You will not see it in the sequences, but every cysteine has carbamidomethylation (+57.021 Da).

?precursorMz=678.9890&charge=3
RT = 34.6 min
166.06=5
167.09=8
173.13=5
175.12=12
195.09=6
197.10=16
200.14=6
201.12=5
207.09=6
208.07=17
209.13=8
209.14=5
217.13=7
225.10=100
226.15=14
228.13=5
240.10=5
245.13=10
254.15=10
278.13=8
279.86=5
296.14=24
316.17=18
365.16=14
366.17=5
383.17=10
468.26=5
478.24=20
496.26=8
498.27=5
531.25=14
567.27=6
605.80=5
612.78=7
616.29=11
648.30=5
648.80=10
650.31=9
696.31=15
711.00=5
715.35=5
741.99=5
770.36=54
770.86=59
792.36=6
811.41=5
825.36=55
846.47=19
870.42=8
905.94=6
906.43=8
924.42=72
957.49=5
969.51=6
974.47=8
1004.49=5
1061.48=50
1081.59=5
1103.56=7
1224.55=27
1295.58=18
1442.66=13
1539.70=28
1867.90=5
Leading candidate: SHASIPFAYHVEENMFR
Confidence: secure, 99%
Alternatives: -
PTMs: none
Molecular formula: C92H131N25O26S
Share of listed intensity explained: 78%
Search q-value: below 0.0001
Source protein: Glycosyl hydrolase family 32 N-terminal domain-containing protein (Fjoh_0319, A5FN70)
Residues: 21-37
Taxon: Flavobacterium johnsoniae
Order taken from the database: S1-H2, N14-F16
Peak identities:
| m/z | ion |
|---|---|
| 175.12 | y(1)+ |
| 567.27 | y(4)+ |
| 696.31 | y(5)+ |
| 825.36 | y(6)+ |
| 924.42 | y(7)+ |
| 1061.48 | y(8)+ |
| 531.25 | y(8)++ |
| 1224.55 | y(9)+ |
| 612.78 | y(9)++ |
| 1295.58 | y(10)+ |
| 648.30 | y(10)++ |
| 1442.66 | y(11)+ |
| 1539.70 | y(12)+ |
| 770.36 | y(12)++ |
| 905.94 | y(15)++ |
| 225.10 | b(2)+ |
| 296.14 | b(3)+ |
| 383.17 | b(4)+ |
| 496.26 | b(5)+ |
| 811.41 | b(8)+ |
| 974.47 | b(9)+ |
| 605.80 | b(11)++ |
| 207.09 | b(2)-H2O+ |
| 278.13 | b(3)-H2O+ |
| 365.16 | b(4)-H2O+ |
| 478.24 | b(5)-H2O+ |
| 197.10 | a(2)+ |
| 468.26 | a(5)+ |
| 173.13 | int SI-CO |
| 201.12 | int SI |
| 217.13 | int PF-CO |
| 245.13 | int PF |
| 316.17 | int PFA |
| 616.29 | int PFAYH |
| 715.35 | int PFAYHV |
| 770.86 | y(12)++ M+1 |

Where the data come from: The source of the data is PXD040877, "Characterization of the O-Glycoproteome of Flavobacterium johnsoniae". The origin of the sample is Flavobacterium johnsoniae UW101. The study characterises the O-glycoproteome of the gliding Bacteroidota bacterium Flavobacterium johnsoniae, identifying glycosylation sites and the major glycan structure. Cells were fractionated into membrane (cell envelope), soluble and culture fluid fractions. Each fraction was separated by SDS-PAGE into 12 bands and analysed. Enzyme: trypsin. Spectra were acquired on Orbitrap Fusion Lumos.